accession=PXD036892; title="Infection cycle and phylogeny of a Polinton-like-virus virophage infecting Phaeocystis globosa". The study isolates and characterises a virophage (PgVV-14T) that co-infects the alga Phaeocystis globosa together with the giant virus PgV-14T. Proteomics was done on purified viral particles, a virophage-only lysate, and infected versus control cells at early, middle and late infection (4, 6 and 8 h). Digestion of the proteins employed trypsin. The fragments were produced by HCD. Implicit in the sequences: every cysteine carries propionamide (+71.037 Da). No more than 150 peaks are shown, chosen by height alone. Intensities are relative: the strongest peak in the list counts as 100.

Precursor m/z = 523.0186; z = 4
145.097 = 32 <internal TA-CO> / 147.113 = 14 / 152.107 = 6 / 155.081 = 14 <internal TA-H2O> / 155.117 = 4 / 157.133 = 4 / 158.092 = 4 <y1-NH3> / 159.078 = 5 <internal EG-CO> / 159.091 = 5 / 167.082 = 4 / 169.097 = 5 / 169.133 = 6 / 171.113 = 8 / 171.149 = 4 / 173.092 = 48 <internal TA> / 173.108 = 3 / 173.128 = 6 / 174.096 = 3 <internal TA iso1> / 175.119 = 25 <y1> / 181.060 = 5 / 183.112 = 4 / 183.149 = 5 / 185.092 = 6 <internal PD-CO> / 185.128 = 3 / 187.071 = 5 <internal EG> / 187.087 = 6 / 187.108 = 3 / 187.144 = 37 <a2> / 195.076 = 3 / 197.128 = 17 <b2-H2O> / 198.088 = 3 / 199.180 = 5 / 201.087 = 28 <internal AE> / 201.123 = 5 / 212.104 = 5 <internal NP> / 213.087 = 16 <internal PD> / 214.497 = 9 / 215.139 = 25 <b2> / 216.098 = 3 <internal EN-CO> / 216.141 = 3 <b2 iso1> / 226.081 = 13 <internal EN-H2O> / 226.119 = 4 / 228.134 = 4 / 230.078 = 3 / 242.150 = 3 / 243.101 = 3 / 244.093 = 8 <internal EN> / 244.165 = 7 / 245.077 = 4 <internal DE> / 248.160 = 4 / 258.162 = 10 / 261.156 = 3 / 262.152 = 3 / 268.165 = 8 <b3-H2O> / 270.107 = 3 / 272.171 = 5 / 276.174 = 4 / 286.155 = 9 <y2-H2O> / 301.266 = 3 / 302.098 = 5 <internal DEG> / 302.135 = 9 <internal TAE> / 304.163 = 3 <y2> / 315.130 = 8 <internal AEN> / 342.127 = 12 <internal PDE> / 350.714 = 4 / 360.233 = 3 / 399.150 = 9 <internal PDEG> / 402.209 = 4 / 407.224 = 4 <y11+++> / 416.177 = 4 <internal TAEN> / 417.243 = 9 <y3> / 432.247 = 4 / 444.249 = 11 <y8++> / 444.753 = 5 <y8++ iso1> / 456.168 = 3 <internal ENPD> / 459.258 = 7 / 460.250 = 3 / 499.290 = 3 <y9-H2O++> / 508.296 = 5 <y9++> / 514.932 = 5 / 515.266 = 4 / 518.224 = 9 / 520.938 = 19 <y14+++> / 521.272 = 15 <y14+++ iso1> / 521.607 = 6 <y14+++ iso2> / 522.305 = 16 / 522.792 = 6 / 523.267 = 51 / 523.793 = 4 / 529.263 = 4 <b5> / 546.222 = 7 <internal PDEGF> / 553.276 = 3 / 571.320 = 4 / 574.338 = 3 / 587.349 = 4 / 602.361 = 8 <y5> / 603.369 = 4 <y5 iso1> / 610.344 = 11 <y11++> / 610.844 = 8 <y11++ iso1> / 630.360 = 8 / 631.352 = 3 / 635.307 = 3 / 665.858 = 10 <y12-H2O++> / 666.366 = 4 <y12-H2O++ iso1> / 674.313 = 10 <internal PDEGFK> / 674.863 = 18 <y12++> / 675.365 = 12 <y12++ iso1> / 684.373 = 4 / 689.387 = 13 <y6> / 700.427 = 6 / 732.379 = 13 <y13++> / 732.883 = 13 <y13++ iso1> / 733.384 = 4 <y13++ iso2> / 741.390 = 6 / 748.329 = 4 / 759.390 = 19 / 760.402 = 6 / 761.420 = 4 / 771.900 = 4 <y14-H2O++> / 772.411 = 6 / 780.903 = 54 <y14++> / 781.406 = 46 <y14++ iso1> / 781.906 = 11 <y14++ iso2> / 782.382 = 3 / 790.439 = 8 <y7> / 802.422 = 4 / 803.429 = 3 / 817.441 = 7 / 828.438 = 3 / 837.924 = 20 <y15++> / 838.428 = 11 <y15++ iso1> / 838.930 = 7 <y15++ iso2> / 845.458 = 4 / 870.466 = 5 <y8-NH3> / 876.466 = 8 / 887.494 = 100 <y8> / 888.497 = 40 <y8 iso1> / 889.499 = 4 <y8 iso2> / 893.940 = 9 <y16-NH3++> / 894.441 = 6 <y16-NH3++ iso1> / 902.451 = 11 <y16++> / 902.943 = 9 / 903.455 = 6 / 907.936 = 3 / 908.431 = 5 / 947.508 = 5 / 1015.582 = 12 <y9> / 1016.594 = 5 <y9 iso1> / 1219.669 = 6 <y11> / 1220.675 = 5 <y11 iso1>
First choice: ITAENPDEGFKPTSGKIER [confident]
Mods: none
Molecular formula: C90H145N25O32
Precursor error: -1.7 ppm
Share of listed intensity explained: 68%
Bonds covered: 15 of 18
Neutral mass: 2088.045 Da
Order not shown by the fragments: I1-T2, G9-F10, G15-K16